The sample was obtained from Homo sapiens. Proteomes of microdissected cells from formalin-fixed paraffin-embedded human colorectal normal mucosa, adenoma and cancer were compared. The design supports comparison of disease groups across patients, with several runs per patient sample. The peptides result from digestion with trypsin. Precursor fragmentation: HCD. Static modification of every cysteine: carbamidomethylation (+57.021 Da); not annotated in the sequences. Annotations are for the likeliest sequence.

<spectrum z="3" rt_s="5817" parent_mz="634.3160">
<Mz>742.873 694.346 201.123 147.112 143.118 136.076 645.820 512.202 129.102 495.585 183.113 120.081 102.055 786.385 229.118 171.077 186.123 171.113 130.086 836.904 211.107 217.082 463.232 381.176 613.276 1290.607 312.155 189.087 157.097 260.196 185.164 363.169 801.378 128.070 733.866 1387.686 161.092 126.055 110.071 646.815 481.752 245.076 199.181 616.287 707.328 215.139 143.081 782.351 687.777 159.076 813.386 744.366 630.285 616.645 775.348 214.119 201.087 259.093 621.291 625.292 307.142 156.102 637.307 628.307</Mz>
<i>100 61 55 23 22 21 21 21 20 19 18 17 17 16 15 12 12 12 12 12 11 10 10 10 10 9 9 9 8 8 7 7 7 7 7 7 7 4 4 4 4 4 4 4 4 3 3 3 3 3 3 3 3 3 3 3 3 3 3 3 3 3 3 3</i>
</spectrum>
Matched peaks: {"y1+ +K": 147.112, "y2+ +L": 260.196, "y10++": 645.820, "y11+ +P": 1387.686, "y11++": 694.346, "y12++ +P": 742.873, "y13++ +S": 786.385, "y14++ +T": 836.904, "b2+ +EV": 229.118, "y1-H2O+": 129.102, "y1-NH3+": 130.086, "y10-NH3++": 637.307, "y12-H2O++": 733.866, "b2-H2O+": 211.107, "b3-H2O+": 312.155, "a1+": 102.055, "a2+": 201.123, "p-H2O+++": 628.307, "internal-TS-CO": 161.092, "internal-TS-H2O": 171.077, "internal-TS": 189.087, "internal-ED-CO": 217.082, "internal-ED": 245.076, "internal-EE": 259.093, "F immonium": 120.081}
Best match: EVTSPPPEEDRFQELK (90%)
Modified residues: none
Molecular formula: C83H129N21O30
Calculated mass: 1899.9214 Da
Error: +2.5 ppm
Backbone bonds with an ion: 7 of 15
Protein match: BLOC-2 complex member HPS5 (HPS5, Q9UPZ3)
Protein positions: 599-614
Neutral mass: 1899.926 Da